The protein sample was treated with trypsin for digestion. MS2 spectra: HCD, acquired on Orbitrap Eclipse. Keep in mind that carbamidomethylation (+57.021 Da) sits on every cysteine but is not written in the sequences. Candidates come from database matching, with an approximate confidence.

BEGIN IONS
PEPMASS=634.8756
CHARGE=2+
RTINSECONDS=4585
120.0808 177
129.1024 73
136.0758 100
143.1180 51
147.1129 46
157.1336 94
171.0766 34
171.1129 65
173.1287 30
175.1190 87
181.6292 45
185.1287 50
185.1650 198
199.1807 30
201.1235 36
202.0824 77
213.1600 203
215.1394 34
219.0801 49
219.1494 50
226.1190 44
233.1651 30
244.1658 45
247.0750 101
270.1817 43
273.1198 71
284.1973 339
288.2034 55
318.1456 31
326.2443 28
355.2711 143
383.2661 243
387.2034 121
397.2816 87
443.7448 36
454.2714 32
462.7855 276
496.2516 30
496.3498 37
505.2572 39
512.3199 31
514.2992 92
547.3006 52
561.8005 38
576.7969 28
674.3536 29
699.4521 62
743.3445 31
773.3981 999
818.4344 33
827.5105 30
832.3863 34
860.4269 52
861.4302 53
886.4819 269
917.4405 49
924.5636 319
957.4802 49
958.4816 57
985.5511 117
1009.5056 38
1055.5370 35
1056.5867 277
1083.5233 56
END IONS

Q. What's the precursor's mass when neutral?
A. The expression (m/z − 1.00728) × 2 evaluates to 1267.737 Da.

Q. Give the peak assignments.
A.
175.1190	y1
288.2034	y2
547.3006	y5
773.3981	y7
387.2034	y7++
886.4819	y8
443.7448	y8++
985.5511	y9
1056.5867	y10
213.1600	b2
284.1973	b3
383.2661	b4
496.3498	b5
185.1650	a2
355.2711	a4
143.1180	internal VA-CO
171.1129	internal VA
270.1817	internal VAV

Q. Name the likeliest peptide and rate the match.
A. LVAVIPEGAMLR, probability 0.99